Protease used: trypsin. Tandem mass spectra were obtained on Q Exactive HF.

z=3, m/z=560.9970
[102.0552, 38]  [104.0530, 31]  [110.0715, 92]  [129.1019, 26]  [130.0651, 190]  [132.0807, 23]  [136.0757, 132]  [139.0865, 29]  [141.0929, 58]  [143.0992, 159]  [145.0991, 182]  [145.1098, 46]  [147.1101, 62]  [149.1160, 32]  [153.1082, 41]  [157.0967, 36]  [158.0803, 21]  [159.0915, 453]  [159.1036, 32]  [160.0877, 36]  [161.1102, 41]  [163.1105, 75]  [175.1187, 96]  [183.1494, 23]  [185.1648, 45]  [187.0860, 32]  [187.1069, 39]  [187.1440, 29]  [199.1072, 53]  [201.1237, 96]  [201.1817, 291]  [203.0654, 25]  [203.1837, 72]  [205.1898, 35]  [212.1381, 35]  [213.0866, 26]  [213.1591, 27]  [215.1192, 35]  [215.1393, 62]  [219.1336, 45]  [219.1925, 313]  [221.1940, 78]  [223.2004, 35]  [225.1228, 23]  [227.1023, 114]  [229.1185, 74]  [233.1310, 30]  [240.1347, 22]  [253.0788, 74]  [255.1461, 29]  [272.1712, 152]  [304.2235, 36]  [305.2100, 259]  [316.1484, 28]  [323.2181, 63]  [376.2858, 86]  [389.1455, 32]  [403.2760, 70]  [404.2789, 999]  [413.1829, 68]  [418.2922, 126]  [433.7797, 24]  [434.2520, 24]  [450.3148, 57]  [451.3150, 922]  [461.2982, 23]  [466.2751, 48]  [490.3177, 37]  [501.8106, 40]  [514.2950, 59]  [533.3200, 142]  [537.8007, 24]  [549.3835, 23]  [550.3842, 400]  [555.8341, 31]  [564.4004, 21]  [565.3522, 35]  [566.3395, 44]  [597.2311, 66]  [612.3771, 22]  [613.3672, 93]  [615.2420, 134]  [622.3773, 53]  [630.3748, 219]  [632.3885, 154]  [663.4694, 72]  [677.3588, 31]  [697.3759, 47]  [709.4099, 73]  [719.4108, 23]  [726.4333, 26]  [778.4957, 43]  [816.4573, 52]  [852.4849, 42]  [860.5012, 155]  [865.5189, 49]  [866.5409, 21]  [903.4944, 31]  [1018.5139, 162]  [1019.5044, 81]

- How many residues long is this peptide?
  Its length is 9 residues.

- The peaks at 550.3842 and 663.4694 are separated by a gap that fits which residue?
  For a gap of 113.0852, the match is leucine or isoleucine (L/I), with residue mass 113.0841.

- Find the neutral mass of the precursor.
  It comes to 1679.969 Da, via (m/z − 1.00728) × 3.

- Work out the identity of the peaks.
  y1 at 451.3150, y2 at 550.3842, y3 at 663.4694, y4 at 778.4957, y5 at 865.5189, b1 at 404.2789, b3 at 630.3748, b4 at 816.4573, b5 at 903.4944, b6 at 1018.5139, a1 at 376.2858, internal SDL at 316.1484, internal WSD at 389.1455, internal PEW at 413.1829, internal PEWSD at 615.2420, imm(E) at 102.0552, imm(W) at 159.0915, cleaved tag at 305.2100

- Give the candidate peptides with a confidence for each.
  [iTRAQ8plex]-VPEWSDLVK[iTRAQ8plex] (prob. 99%)

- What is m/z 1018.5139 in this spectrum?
  What appears at m/z 1018.5139 is b6, namely the first 6 residues (VPEWSD), charge 1+.

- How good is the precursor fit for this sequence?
  The m/z should be 560.9975 in theory, so the error is -1.0 ppm.

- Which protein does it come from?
  Ribosomal protein S19 (C7M84_021500, A0A423S9H1), residues 30 to 38.